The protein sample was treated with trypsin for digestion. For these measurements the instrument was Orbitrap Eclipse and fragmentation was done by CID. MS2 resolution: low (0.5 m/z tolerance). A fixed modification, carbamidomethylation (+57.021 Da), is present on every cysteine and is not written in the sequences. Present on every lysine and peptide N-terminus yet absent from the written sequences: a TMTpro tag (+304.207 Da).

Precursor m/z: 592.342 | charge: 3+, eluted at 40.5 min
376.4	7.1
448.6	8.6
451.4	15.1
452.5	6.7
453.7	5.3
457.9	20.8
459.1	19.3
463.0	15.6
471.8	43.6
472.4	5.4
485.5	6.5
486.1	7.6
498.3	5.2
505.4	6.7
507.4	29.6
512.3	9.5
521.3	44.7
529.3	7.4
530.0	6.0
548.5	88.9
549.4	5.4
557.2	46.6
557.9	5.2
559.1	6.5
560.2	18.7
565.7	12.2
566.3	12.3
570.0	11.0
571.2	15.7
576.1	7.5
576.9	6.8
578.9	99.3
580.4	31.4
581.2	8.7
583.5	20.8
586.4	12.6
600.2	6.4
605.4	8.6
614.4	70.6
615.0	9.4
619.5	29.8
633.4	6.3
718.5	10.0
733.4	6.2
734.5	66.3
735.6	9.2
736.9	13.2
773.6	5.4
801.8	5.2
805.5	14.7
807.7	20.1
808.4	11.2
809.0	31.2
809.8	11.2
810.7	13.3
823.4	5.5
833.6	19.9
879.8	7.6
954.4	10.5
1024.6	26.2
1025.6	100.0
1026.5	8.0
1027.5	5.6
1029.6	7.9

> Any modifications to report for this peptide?
No reportable modification.

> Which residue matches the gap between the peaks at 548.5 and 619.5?
The spacing of 71.0 matches alanine (A), whose residue mass is 71.0.

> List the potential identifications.
IYHSHVDAPK
Match confidence: 0.99
Also possible: none in contention

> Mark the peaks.
451.4 = y1, 548.5 = y2, 619.5 = y3, 734.5 = y4, 833.6 = y5, 529.3 = y7++, 718.5 = b3, 805.5 = b4, 471.8 = b5++, 521.3 = b6++, 578.9 = b7++, 614.4 = b8++, 463.0 = b5-H2O++, 512.3 = b6-H2O++, 570.0 = b7-H2O++, 605.4 = b8-H2O++, 586.4 = parent-H2O+++, 549.4 = y2 M+1, 735.6 = y4 M+1

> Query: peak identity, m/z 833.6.
The signal at m/z 833.6 corresponds to y5, namely the last 5 residues (VDAPK), charge 1+.

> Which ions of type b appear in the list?
b3, b4, b5, b6, b7 and b8.

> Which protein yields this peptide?
Ceruloplasmin (Cp, Q61147), residues 177 to 186.